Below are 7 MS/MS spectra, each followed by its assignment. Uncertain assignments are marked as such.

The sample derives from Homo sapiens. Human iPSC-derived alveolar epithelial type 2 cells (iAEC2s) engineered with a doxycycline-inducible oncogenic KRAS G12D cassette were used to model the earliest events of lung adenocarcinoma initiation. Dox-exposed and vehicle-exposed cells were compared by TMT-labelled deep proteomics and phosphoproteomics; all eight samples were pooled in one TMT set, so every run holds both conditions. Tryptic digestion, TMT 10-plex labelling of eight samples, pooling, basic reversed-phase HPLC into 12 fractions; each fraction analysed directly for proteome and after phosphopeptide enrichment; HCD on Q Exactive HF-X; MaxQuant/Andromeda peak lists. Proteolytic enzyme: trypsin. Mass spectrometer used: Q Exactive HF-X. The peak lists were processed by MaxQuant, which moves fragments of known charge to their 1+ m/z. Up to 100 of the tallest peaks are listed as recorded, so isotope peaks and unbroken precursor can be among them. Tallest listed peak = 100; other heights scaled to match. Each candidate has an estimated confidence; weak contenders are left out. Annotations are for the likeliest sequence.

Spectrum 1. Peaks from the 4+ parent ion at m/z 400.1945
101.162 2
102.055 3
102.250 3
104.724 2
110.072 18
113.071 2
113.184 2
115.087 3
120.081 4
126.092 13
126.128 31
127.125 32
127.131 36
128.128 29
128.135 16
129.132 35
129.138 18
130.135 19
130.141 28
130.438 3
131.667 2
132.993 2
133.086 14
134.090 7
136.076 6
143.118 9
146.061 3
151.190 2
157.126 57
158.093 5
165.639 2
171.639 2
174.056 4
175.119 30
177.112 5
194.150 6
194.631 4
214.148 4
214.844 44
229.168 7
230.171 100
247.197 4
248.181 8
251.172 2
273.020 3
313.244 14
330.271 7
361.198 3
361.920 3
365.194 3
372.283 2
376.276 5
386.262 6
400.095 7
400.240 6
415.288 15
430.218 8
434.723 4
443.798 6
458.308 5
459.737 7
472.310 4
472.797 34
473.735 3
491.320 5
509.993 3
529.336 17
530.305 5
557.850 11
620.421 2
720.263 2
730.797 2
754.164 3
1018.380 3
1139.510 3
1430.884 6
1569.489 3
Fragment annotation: no ion series assigned
Match: unidentified
Observed mass: 1596.749 Da

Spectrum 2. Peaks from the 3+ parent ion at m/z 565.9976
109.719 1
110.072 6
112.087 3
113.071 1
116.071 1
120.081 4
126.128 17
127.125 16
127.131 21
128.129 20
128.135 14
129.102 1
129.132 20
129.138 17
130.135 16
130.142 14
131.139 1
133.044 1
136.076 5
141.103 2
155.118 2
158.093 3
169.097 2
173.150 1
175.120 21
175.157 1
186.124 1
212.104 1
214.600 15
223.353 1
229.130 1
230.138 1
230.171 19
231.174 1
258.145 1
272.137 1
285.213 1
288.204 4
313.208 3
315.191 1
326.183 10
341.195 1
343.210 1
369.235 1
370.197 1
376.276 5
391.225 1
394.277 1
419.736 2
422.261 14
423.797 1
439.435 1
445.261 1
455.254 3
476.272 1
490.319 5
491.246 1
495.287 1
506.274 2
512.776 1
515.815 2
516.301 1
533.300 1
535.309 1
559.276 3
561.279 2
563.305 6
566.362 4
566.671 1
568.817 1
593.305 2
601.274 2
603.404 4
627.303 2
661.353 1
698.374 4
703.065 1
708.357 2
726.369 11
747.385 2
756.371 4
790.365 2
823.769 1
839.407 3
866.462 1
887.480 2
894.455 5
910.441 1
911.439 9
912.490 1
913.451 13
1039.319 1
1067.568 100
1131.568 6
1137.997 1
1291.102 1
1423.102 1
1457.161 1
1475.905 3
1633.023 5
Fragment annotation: no ion series assigned
Match: no reliable match
Observed mass: 1694.971 Da

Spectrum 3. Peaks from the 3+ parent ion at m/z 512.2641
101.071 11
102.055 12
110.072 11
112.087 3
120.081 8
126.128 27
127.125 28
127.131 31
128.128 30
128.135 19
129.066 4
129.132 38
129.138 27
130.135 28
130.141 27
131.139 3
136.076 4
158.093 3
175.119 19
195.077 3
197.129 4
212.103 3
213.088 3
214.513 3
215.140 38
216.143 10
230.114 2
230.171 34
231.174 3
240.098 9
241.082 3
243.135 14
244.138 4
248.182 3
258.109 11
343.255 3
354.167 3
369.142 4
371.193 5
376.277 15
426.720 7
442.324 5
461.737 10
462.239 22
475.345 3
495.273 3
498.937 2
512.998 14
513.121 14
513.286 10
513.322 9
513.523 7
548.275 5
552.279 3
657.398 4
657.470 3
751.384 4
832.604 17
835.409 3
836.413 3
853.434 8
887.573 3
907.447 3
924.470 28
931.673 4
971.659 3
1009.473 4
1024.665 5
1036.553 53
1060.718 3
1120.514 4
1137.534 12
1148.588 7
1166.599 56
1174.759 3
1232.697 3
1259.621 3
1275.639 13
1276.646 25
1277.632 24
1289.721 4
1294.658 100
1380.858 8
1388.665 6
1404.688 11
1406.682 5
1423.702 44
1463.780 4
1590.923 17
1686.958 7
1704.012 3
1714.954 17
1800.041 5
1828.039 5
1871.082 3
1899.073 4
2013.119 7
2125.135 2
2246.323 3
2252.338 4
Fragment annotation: no ion series assigned
Match: unknown
Observed mass: 1533.770 Da

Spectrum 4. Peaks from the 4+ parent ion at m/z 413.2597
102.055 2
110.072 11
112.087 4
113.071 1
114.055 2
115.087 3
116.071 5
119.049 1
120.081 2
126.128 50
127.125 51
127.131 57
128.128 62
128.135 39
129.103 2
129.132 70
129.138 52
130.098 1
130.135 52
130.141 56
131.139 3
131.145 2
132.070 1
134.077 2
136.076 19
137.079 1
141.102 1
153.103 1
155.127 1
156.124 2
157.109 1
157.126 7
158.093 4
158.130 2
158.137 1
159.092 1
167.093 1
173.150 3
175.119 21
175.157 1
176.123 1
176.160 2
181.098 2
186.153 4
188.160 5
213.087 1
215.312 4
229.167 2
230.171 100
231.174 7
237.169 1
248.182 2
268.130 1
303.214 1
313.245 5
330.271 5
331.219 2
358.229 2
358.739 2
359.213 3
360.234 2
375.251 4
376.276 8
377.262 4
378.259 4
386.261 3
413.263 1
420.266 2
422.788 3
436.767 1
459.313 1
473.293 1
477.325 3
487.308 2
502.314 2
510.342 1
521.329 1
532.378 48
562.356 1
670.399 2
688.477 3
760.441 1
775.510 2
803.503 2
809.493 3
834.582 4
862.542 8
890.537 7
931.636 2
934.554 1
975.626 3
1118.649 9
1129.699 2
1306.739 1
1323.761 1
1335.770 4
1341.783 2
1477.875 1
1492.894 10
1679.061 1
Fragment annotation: E immonium (102.055) | R-NH3 immonium (112.087) | tag reporter (126.128) | tag reporter (127.125) | tag reporter (127.131) | tag reporter (128.128) | tag reporter (128.135) | tag reporter (129.132) | tag reporter (129.138) | tag reporter (130.135) | tag reporter (130.141) | tag reporter (131.139) | tag reporter (131.145) | y1-H2O (157.109) | y1-NH3 (158.093) | y1 (175.119) | y1 iso1 (176.123) | whole tag (230.171) | whole tag iso1 (231.174) | a1 (331.219) | b2^2 (358.739) | b1 (359.213) | precursor^4 (413.263) | b4-H2O^2 (436.767) | b5^2 (502.314) | y2 (532.378) | a2 (688.477) | a3 (775.510) | b3 (803.503) | a4 (862.542) | b4 (890.537) | y6 (934.554) | b6 (1118.649)
Match: [+229.1629]-EK[+229.1629]SSLDK[+229.1629]R (highly likely, 85%); [+229.1629]-K[+229.1629]TDSIDK[+229.1629]R (less likely, 5%)
More than one sequence is compatible with the scan.
Protein's organism: Homo sapiens | Observed mass: 1649.010 Da

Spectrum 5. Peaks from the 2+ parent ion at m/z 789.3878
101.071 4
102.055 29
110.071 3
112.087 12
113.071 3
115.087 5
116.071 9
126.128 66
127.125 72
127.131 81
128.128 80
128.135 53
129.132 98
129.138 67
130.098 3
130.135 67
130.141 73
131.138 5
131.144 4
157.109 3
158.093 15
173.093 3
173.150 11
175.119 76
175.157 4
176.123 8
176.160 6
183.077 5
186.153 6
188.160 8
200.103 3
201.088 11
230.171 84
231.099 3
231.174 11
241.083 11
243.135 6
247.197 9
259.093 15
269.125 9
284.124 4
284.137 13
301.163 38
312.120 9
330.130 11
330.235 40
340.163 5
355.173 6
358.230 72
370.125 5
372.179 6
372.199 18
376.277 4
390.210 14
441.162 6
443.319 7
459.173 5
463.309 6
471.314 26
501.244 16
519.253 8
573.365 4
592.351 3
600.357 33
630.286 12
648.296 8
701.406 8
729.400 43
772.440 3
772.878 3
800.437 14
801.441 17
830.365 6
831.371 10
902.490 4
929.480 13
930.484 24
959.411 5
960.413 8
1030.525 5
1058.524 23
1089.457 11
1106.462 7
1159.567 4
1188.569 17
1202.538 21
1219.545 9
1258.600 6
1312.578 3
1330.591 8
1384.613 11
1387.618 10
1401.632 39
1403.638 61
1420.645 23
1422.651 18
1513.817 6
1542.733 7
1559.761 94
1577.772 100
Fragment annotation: no ion series assigned
Match: no confident match
Observed mass: 1576.761 Da

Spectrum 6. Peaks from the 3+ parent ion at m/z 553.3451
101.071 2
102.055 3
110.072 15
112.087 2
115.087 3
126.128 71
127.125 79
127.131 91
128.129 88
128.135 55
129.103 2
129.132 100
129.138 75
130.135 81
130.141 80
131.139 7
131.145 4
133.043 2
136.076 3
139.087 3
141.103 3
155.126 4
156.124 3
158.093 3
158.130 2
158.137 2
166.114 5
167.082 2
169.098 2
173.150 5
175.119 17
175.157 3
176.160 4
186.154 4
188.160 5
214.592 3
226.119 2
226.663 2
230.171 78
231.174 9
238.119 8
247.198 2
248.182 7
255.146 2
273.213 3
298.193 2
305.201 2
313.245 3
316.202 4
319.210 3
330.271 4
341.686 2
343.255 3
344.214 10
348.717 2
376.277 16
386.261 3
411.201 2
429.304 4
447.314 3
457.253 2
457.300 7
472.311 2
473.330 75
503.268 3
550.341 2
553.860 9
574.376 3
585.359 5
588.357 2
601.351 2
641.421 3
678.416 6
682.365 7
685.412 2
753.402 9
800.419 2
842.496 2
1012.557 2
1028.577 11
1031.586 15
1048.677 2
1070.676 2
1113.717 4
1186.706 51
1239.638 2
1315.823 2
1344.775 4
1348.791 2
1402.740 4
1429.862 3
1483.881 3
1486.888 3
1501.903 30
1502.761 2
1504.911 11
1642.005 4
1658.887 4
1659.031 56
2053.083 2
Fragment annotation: Q immonium (101.071) | R-NH3 immonium (112.087) | tag reporter (126.128) | tag reporter (127.125) | tag reporter (127.131) | tag reporter (128.129) | tag reporter (128.135) | tag reporter (129.132) | tag reporter (129.138) | tag reporter (130.135) | tag reporter (130.141) | tag reporter (131.139) | tag reporter (131.145) | y1-NH3 (158.093) | y1 (175.119) | whole tag (230.171) | whole tag iso1 (231.174) | b2 (344.214) | a3 (429.304) | b3 (457.300)
Match: [+229.1629]-GGLK[+229.1629]QLSARNR (about even, 50%)
Observed mass: 1657.013 Da

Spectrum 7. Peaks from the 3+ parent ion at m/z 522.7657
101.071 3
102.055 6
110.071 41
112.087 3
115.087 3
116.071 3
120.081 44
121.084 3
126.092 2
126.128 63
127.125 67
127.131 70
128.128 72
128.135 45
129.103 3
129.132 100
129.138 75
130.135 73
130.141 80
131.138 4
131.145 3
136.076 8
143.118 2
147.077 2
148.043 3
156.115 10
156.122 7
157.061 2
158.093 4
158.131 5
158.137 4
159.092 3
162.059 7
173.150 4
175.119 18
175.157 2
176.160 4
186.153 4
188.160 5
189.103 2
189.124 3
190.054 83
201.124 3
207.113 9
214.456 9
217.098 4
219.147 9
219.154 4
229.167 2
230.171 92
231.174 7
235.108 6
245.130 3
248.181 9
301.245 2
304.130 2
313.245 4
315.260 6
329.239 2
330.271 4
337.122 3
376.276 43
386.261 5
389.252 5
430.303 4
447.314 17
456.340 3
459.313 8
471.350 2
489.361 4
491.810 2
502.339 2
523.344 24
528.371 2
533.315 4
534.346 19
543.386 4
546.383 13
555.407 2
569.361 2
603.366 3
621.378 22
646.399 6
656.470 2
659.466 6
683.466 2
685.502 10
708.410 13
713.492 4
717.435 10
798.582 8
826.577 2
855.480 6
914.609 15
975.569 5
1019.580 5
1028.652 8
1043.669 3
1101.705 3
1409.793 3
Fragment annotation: no ion series assigned
Match: unassigned
Observed mass: 1565.275 Da